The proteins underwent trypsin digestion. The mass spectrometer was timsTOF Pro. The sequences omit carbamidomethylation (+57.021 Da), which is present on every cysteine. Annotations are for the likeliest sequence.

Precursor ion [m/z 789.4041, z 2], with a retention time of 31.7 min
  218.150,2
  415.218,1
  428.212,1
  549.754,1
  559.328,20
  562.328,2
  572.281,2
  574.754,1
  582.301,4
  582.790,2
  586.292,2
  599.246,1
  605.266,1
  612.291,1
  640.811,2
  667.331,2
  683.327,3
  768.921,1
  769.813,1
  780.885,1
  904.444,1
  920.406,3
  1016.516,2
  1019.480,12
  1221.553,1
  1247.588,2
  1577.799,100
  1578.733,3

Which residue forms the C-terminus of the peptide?
Lysine, symbol K.

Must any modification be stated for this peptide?
Modifications to report: none.

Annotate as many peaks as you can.
y2 (218.15), y5 (559.33), y9 (1016.52), y10++ (582.30), y12++ (683.33), b4 (415.22), b8 (904.44), b9 (1019.48), precursor-NH3++ (780.89), precursor (1577.80)

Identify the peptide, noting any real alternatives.
* VISDFGERDPMLAK (0.99)

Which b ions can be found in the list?
b4, b8 and b9.

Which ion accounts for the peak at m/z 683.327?
Ion y12++ is the peak at m/z 683.327: the last 12 residues (SDFGERDPMLAK), charge 2+.

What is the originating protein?
Type I protein secretion ATP-binding protein RsaD (rsaD, A0A0H3C5F7), residues 542 to 555.